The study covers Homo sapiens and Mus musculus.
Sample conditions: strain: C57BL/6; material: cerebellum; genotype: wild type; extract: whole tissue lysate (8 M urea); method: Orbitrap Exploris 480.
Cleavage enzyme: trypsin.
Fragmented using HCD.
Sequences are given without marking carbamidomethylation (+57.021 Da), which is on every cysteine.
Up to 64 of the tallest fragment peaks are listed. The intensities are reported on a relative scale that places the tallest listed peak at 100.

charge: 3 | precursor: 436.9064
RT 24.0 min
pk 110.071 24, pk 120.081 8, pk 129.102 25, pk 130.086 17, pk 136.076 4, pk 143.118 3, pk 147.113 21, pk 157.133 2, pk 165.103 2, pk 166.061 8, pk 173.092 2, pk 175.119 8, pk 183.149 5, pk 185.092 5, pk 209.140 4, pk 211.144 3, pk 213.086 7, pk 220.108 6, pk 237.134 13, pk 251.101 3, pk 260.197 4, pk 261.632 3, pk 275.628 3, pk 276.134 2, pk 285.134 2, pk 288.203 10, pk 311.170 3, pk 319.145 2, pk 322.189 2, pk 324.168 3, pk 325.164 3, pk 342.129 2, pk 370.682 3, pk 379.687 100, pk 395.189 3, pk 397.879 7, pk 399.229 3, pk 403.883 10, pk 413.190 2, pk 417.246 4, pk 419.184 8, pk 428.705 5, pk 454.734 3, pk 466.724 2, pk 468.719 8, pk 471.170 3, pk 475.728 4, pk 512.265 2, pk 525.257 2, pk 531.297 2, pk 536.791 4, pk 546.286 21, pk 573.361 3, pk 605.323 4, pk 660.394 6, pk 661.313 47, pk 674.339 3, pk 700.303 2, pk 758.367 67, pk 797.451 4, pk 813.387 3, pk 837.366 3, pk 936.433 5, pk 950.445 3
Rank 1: VHFQHSAELIK (confidence 99%)
Precursor error: -1.0 ppm | Explained intensity: 32% | Bonds covered: 8 of 10 | Stretches of unproven order: F3-Q4, A7-E8
Peaks accounted for:
129.102	y1-H2O
110.071	Imm-H
147.113	y1
130.086	y1-NH3
237.134	b2
403.883	y10^3
468.719	b8^2
120.081	Imm-F
660.394	y6
936.433	b8
797.451	y7
536.791	y9^2
209.140	a2
260.197	y2
605.323	y10^2
399.229	y7^2
395.189	b7-H2O^2
573.361	y5
325.164	b5^2
322.189	y6-NH3^2
525.257	b9^2
413.190	internal HFQ
512.265	b4